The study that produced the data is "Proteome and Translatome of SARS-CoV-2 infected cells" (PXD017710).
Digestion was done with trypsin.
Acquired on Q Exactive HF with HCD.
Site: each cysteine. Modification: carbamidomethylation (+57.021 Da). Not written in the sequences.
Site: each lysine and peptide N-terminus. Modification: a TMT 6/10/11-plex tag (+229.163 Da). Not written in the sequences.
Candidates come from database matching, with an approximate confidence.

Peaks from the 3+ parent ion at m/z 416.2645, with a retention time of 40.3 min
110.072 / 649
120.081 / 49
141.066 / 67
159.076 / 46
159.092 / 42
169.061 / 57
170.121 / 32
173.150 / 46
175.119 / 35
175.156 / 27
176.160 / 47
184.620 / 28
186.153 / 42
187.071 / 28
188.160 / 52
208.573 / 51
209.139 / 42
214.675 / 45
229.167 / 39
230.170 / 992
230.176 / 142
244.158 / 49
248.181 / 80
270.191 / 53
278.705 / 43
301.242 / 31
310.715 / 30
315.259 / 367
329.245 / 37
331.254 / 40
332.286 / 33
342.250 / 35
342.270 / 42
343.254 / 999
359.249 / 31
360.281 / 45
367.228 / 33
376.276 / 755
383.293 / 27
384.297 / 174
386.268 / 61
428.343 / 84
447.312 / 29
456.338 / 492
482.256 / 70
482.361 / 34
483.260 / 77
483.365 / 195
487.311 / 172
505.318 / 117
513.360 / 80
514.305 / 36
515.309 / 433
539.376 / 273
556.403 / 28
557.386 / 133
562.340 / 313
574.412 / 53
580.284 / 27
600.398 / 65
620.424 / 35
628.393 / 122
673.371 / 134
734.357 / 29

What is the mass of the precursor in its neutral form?
Applying (m/z − 1.00728) × 3 yields 1245.772 Da.

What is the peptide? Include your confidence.
IITQGEK
Confidence: 99%

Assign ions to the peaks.
376.276: y1
505.318: y2
562.340: y3
343.254: b1
456.338: b2
557.386: b3
359.249: y1-NH3
487.311: y2-H2O
244.158: y2-H2O^2+
673.371: y4-NH3
539.376: b3-H2O
315.259: a1
428.343: a2
159.076: int. GE-CO
169.061: int. GE-H2O
187.071: int. GE
230.170: whole tag

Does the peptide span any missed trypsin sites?
Missed sites: 0.

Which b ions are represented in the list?
b1, b2 and b3.